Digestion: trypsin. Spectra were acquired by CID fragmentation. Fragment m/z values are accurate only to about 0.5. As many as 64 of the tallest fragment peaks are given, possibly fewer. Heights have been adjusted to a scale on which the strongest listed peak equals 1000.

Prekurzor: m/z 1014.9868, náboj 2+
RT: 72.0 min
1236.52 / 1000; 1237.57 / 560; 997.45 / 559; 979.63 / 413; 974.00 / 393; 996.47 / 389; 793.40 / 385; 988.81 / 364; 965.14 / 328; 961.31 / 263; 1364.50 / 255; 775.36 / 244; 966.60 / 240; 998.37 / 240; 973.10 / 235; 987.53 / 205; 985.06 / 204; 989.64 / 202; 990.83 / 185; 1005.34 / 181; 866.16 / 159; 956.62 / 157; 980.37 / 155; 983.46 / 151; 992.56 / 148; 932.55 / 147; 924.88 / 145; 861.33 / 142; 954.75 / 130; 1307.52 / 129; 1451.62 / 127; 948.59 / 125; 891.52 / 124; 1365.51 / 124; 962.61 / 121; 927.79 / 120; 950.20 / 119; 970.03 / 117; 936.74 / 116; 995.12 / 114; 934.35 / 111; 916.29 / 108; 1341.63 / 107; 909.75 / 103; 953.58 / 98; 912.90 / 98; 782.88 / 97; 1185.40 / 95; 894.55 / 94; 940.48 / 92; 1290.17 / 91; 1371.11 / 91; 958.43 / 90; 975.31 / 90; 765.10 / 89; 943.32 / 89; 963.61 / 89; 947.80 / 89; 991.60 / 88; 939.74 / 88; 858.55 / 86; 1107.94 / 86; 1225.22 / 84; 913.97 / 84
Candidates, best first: {"VFAFLSGAPDYGDGQLDTR": "99%"}
Modified residues: none; Formula: C91H133N23O30; Calculated monoisotopic mass: 2027.9589 Da; Intensity explained: 29%; Precursor neutral mass: 2027.959 Da
Explained peaks:
861.33 y(8)
1236.52 y(11)
1307.52 y(12)
1364.50 y(13)
1451.62 y(14)
793.40 b(8)
1005.34 b(10)
775.36 b(8)-18
987.53 b(10)-18
1237.57 y(11)+i
1365.51 y(13)+i